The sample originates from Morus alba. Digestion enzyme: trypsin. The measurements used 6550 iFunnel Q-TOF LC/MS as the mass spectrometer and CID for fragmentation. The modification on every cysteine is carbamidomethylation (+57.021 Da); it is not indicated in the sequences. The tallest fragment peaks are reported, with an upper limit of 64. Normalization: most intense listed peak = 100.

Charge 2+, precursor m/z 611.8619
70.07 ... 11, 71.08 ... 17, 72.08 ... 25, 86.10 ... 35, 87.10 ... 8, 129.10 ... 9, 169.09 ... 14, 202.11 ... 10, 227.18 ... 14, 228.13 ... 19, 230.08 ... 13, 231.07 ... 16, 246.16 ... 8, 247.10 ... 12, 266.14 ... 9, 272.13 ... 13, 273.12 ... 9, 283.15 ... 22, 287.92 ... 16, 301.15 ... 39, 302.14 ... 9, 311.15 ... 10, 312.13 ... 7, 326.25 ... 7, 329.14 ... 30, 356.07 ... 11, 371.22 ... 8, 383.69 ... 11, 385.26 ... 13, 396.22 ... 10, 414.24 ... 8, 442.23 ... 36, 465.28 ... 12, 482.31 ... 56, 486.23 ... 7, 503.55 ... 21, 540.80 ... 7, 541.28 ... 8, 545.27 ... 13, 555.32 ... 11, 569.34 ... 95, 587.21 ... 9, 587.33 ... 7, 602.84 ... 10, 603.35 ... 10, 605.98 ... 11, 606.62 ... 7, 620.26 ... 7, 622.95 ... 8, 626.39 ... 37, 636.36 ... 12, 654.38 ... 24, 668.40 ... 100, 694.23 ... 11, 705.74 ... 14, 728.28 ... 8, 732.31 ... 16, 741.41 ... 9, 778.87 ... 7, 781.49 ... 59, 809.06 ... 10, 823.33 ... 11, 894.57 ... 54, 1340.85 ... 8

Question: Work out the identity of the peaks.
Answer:
385.26	y3
482.31	y4
569.34	y5
668.40	y6
781.49	y7
894.57	y8
230.08	b3
329.14	b4
442.23	b5
555.32	b6
654.38	b7
741.41	b8
465.28	y4-17
636.36	b7-18
301.15	a4
626.39	a7
603.35	p-17^2+
70.07	immonium P
72.08	immonium V
86.10	immonium L/I

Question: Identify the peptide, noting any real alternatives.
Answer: GDGVILVSPPLR (confidence 99%)

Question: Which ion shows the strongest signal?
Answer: m/z 668.40 is identified as y6, representing the last 6 residues (VSPPLR), charge 1+.

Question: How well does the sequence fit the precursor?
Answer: The m/z calculates to 611.8613, so the error is +0.9 ppm.